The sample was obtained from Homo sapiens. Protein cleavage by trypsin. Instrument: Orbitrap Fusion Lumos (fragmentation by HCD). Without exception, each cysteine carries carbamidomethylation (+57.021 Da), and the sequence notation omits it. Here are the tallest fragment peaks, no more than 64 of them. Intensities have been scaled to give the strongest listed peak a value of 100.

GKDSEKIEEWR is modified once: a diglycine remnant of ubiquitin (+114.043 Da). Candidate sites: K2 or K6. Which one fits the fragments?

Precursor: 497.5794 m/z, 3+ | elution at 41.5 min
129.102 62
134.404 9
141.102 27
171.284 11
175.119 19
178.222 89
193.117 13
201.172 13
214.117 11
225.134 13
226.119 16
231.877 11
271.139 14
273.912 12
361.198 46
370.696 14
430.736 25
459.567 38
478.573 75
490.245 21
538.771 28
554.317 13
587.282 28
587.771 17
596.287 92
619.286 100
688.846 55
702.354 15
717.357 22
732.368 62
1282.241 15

What is seen for y6++ at 430.736, y8++ at 538.771 and y9++ at 596.287 fits K2 and does not fit K6. The position is K2, as in GK(gg)DSEKIEEWR.

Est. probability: 99%
Fragment matches: 175.119 -> y1, 361.198 -> y2, 490.245 -> y3, 619.286 -> y4, 732.368 -> y5, 430.736 -> y6++, 538.771 -> y8++, 596.287 -> y9++, 717.357 -> y10++, 478.573 -> y10+++, 587.282 -> y9-H2O++, 587.771 -> y9-NH3++